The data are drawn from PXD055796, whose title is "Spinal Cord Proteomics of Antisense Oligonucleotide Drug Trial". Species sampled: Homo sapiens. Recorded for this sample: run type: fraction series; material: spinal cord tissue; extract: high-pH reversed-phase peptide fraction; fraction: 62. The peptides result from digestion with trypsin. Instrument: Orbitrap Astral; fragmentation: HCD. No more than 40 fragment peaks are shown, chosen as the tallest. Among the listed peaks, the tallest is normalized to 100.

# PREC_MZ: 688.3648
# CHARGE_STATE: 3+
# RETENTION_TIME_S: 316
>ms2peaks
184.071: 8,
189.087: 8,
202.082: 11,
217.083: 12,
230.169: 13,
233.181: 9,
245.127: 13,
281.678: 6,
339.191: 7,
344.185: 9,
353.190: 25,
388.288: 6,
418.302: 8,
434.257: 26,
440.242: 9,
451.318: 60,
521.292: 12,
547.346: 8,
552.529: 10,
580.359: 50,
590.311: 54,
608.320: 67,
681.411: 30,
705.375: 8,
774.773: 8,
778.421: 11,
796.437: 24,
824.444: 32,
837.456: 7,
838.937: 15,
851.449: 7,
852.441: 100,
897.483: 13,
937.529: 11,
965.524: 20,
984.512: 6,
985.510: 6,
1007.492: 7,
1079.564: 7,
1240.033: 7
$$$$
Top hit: (+304.21)-ESSPFINSTDTEK(+304.21)
Estimated probability: 0.99
Mods: a TMTpro tag on the N-terminus and a TMTpro tag on K13; Chemical formula: C77[13C]14H145N17[15N]4O32; Mass error: +0.5 ppm; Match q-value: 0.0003; Source protein: Solute carrier family 12 member 5 (SLC12A5, Q9H2X9); Residues: 47-59; Order not fixed by the main ion series: none
Fragment assignments:
m/z 184.071: int(NS-H2O)
m/z 189.087: int(ST)
m/z 202.082: int(NS)
m/z 217.083: int(TD)
m/z 245.127: int(PF)
m/z 281.678: y2-H2O++
m/z 434.257: b1+
m/z 440.242: y5-H2O++
m/z 451.318: y1+
m/z 521.292: b2+
m/z 580.359: y2+
m/z 590.311: b3-H2O+
m/z 608.320: b3+
m/z 681.411: y3+
m/z 705.375: b4+
m/z 778.421: y4-H2O+
m/z 796.437: y4+
m/z 824.444: a5+
m/z 852.441: b5+
m/z 897.483: y5+
m/z 937.529: a6+
m/z 965.524: b6+
m/z 984.512: y6+
m/z 985.510: y6+ 13C
m/z 1079.564: b7+